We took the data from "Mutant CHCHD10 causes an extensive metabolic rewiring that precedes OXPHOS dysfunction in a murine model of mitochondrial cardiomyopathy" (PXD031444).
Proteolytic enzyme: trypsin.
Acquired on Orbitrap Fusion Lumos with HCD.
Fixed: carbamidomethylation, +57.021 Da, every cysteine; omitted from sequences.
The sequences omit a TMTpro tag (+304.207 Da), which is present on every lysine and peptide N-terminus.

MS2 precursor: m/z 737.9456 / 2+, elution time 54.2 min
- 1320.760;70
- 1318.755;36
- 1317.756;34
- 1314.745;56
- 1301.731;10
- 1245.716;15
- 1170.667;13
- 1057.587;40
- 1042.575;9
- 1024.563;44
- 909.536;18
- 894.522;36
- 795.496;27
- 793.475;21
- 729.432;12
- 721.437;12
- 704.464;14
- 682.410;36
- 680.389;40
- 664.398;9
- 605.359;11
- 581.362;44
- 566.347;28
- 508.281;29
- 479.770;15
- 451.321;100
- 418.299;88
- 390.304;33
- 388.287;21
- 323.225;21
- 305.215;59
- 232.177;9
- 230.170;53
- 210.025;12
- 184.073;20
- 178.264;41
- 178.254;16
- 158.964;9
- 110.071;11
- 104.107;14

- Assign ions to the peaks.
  {"451.321": "y1", "566.347": "y2", "680.389": "y3", "793.475": "y4", "894.522": "y5", "1057.587": "y6", "418.299": "b1", "581.362": "b2", "682.410": "b3", "795.496": "b4", "909.536": "b5", "1024.563": "b6", "664.398": "b3-H2O", "390.304": "a1", "729.432": "precursor-NH3++", "305.215": "cleaved tag"}

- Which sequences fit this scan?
  1. LYTLNDK (99%)